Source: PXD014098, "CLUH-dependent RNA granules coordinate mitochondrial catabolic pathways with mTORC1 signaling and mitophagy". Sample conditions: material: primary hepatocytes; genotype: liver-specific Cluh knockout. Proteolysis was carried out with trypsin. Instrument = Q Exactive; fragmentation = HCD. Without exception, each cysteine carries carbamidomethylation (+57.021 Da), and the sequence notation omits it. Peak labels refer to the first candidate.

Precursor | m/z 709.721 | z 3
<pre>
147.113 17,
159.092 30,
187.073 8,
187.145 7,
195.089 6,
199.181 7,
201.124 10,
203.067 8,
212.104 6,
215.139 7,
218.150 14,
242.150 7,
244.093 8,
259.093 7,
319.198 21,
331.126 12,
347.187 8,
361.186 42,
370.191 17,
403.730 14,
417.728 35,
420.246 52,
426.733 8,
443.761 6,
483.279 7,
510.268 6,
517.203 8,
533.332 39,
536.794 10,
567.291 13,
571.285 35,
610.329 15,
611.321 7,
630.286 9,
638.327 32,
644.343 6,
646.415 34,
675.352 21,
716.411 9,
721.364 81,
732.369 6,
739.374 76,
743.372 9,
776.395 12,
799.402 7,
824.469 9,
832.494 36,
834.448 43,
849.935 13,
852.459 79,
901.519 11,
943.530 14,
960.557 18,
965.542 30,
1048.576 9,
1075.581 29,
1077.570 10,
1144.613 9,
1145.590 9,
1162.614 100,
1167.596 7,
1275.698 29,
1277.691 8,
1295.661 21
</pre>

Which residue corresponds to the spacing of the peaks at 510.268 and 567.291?
The gap amounts to 57.023; the matching residue is glycine (G) at residue mass 57.021.

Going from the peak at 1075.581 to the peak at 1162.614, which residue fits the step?
A residue mass of 87.032, that of serine (S), matches the observed gap of 87.033.

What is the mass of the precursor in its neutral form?
The value is 2126.141 Da, the product of (m/z − 1.00728) and 3.

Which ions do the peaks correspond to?
ion	m/z
y1	147.113
imm. W	159.092
internal LT-CO	187.145
b2	195.089
y2-NH3	201.124
internal SD	203.067
internal LT	215.139
y2	218.150
internal DQ	244.093
y3	319.198
internal SDQ	331.126
b8-H2O(2+)	361.186
b8(2+)	370.191
b9-H2O(2+)	417.728
y4	420.246
b9(2+)	426.733
b10(2+)	483.279
b5	510.268
internal SDQW	517.203
y5	533.332
b6	567.291
a7	610.329
b7	638.327
y6	646.415
b8-H2O	721.364
b14-H2O(2+)	732.369
b8	739.374
a9	824.469
y7	832.494
b9-H2O	834.448
b9	852.459
y8-NH3	943.530
y8	960.557
b10	965.542
y9	1075.581
y10-NH3	1145.590
y10	1162.614
b12	1167.596
y11	1275.698
b13	1295.661

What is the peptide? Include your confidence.
HGLTTGATLISDQWLLTTAK
Certainty: 0.99
Alternative assignments: none

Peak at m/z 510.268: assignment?
You are looking at b5 at m/z 510.268, which corresponds to the first 5 residues (HGLTT), charge 1+.

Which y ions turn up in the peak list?
y1, y2, y3, y4, y5, y6, y7, y8, y9, y10 and y11.

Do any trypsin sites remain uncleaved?
Count: 0.